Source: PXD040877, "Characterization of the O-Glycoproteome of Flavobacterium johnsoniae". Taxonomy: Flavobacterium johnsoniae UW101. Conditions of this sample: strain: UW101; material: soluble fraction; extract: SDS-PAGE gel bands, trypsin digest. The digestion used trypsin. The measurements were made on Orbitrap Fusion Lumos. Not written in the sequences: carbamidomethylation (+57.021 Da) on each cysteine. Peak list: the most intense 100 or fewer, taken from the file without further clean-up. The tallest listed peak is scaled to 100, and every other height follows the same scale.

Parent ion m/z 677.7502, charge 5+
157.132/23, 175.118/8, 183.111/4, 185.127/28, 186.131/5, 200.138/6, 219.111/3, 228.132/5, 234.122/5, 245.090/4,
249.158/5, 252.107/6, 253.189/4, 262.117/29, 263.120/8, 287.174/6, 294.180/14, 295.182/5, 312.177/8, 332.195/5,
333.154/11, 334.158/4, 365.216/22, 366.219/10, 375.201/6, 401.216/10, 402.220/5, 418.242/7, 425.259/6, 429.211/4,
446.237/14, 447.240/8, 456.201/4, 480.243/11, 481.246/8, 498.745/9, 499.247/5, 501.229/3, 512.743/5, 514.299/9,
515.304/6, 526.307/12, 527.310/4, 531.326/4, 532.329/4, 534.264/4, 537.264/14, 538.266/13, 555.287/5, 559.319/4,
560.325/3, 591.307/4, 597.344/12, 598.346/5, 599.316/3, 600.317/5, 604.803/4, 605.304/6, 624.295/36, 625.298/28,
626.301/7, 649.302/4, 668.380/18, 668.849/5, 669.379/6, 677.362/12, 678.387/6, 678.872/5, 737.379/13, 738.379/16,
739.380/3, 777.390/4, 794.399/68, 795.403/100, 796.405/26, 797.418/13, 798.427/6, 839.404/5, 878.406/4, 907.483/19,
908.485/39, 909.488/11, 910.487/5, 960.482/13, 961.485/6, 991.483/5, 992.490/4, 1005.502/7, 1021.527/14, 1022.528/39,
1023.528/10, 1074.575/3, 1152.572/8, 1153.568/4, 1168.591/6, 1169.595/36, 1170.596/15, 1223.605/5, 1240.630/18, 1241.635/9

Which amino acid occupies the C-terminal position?
R, that is, arginine.

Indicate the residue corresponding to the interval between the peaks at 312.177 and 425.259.
That is a gap of 113.082, so it matches leucine or isoleucine (L/I) (residue mass 113.084).

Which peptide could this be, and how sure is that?
HNWTKDEIIAIYNKPLM(+15.99)DLLYEAATIHR
How sure: very high, 99%
Close rivals: none

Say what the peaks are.
y6 = 668.38, y7 = 797.42, y8 = 960.48, y4 = 526.31, y5 = 597.34, y1 = 175.12, y2 = 312.18, y7 isotope = 798.43, y3 = 425.26, y6 isotope = 669.38, y8 isotope = 961.49, b2 = 252.11, b8 2+ = 512.74, y5 isotope = 598.35, b7 2+ = 456.20, y4 isotope = 527.31, b10 2+ = 604.80

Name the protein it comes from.
Biotin synthase (bioB, A5FLT1), residues 7 to 34.

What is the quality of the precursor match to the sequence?
Error -5.6 ppm vs. calculated m/z 677.7540.

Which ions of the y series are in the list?
y1, y2, y3, y4, y5, y6, y7 and y8.